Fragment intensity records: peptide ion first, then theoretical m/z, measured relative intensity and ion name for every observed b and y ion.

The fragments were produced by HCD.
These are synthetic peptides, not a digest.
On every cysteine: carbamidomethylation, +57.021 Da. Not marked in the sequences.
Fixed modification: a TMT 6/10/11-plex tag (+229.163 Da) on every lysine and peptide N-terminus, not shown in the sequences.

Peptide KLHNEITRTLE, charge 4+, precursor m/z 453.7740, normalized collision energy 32
148.060 140 y1
261.145 20 y2
279.862 120 b3^3
294.218 120 b1^2
317.876 509 b4^3
350.760 470 b2^2
360.890 420 b5^3
398.585 20 b6^3
419.289 999 b3^2
476.311 330 b4^2
484.301 60 b8^3
517.984 70 b9^3
518.293 110 y4
540.832 390 b5^2
555.679 40 b10^3
587.428 30 b1
597.374 20 b6^2
619.341 749 y5
647.898 10 b7^2
700.512 20 b2
732.425 370 y6
861.468 110 y7
975.511 30 y8

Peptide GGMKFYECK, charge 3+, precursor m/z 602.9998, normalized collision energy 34
287.192 240 b1
344.213 180 b2
376.276 539 y1
416.759 549 b4^2
475.254 190 b3
490.294 589 b5^2
536.306 999 y2
571.825 639 b6^2
636.347 999 b7^2
665.349 629 y3
666.873 200 y6^2
716.362 160 b8^2
732.393 90 y7^2
760.904 240 y8^2
828.412 420 y4
832.512 40 b4
975.481 270 y5
979.580 60 b5
1142.643 60 b6
1271.686 40 b7

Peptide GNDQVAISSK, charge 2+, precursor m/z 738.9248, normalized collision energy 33
287.192 60 b1
376.276 190 y1
401.235 80 b2
463.308 220 y2
516.262 999 b3
550.340 539 y3
644.320 260 b4
663.424 230 y4
734.461 450 y5
743.389 270 b5
814.426 310 b6
833.529 140 y6
927.510 300 b7
961.588 400 y7
1014.542 90 b8
1076.615 50 y8
1190.658 50 y9

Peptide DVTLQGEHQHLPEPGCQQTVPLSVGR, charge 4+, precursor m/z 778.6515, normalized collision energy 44
175.119 260 y1
232.140 100 y2
314.692 50 y6^2
331.209 70 y3
345.197 320 b1
418.241 220 y4
444.266 240 b2
531.325 130 y5
545.313 390 b3
555.293 400 b8^2
619.322 529 b9^2
628.378 999 y6
658.397 280 b4
687.852 280 b10^2
727.446 180 y7
744.394 100 b11^2
786.456 320 b5
828.494 220 y8
843.477 250 b6
857.442 40 b13^2
956.552 100 y9
972.520 719 b7
1084.611 30 y10
1109.579 170 b8
1237.637 120 b9
1301.663 10 y12
1374.696 30 b10

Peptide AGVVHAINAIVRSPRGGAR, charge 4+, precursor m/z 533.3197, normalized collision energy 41
175.119 250 y1
301.207 40 b1
303.178 20 y3
307.180 20 y6^2
347.216 609 b5^2
350.696 30 y7^2
358.229 140 b2
360.199 60 y4
380.563 10 y11^3
382.734 220 b6^2
439.276 30 b7^2
457.297 639 b3
478.281 20 y9^2
479.951 20 y14^3
496.298 40 b8^2
525.638 80 y15^3
531.817 60 b9^2
534.823 30 y10^2
556.366 999 b4
558.661 40 y16^3
570.341 30 y11^2
591.027 10 b15^3
591.683 10 y17^3
610.690 30 y18^3
613.353 20 y6
627.363 120 y12^2
629.041 10 b17^3
652.720 30 b18^3
683.905 90 y13^2
693.424 40 b5
700.385 20 y7
719.423 130 y14^2
759.459 10 b13^2
764.462 20 b6
787.953 40 y15^2
807.986 20 b14^2
837.487 30 y16^2

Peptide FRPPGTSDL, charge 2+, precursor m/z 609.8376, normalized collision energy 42
132.102 288 y1
247.129 288 y2
334.161 38 y3
364.226 58 b4^2
377.239 307 b1
392.737 77 b5^2
443.261 77 b6^2
486.777 135 b7^2
533.340 173 b2
544.290 999 b8^2
589.283 230 y6
686.336 807 y7
784.467 19 b5
842.437 77 y8
1087.573 38 b8

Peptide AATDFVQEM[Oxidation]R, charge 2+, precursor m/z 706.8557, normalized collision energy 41
175.119 310 y1
301.207 300 b1
322.154 30 y2
372.244 180 b2
473.292 90 b3
588.319 999 b4
735.387 559 b5
834.456 280 b6
962.514 140 b7
1091.557 50 b8

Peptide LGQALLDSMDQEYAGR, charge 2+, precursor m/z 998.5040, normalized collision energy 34
175.119 280 y1
232.140 100 y2
343.254 629 b1
400.276 140 b2
466.241 320 y4
528.334 400 b3
599.371 490 b4
712.456 420 b5
723.342 999 y6
825.540 280 b6
940.567 849 b7
1056.442 679 y9
1171.468 180 y10
1273.666 509 b10
1284.552 210 y11
1397.637 270 y12
1468.674 140 y13
1653.754 260 y15

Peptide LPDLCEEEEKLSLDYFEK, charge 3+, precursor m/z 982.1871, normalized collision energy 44
343.254 999 b1
376.276 659 y1
440.307 30 b2
505.318 250 y2
555.334 699 b3
652.387 240 y3
668.418 110 b4
815.450 400 y4
828.449 80 b5
851.442 50 b10^2
930.477 180 y5
957.491 70 b6
1043.561 90 y6
1065.556 20 b14^2
1086.534 80 b7
1130.593 160 y7
1215.576 50 b8
1243.677 70 y8
1344.619 60 b9